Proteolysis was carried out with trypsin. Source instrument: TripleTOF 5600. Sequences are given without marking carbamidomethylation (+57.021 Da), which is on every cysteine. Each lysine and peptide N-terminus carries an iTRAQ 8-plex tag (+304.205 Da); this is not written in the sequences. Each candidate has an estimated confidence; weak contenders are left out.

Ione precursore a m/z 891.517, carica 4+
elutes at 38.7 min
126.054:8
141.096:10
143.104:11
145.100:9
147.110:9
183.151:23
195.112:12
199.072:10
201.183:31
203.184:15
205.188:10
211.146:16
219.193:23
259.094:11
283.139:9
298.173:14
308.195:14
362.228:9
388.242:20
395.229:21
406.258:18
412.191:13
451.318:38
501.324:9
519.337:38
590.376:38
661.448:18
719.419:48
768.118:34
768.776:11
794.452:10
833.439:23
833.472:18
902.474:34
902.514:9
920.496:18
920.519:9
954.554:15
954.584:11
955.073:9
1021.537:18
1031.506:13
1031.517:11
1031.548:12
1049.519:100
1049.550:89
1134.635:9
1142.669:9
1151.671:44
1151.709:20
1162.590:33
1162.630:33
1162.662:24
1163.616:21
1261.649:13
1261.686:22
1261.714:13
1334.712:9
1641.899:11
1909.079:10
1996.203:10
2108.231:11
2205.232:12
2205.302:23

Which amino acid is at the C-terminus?
Residue: lysine (K).

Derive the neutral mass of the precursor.
Evaluating 4 × (m/z − 1.00728) gives 3562.039 Da.

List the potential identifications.
TLAENSELVPPLSPGQEIIRPIENPIK, probability 99%

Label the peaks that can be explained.
m/z 451.318: y1
m/z 661.448: y3
m/z 954.554: y14^2+
m/z 2108.231: y16
m/z 2205.302: y17
m/z 1151.671: y18^2+
m/z 768.118: y18^3+
m/z 406.258: b1
m/z 519.337: b2
m/z 590.376: b3
m/z 719.419: b4
m/z 833.472: b5
m/z 920.496: b6
m/z 1049.550: b7
m/z 1162.630: b8
m/z 1261.686: b9
m/z 1142.669: y18-H2O^2+
m/z 902.474: b6-H2O
m/z 1031.517: b7-H2O
m/z 1021.537: a7
m/z 195.112: PP internal
m/z 283.139: PGQ internal
m/z 298.173: PLS internal
m/z 308.195: PPL internal
m/z 395.229: PPLS internal

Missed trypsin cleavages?
Count: 0.

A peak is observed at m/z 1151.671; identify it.
The peak at m/z 1151.671 is the ion y18^2+, which here means the last 18 residues (PPLSPGQEIIRPIENPIK), charge 2+.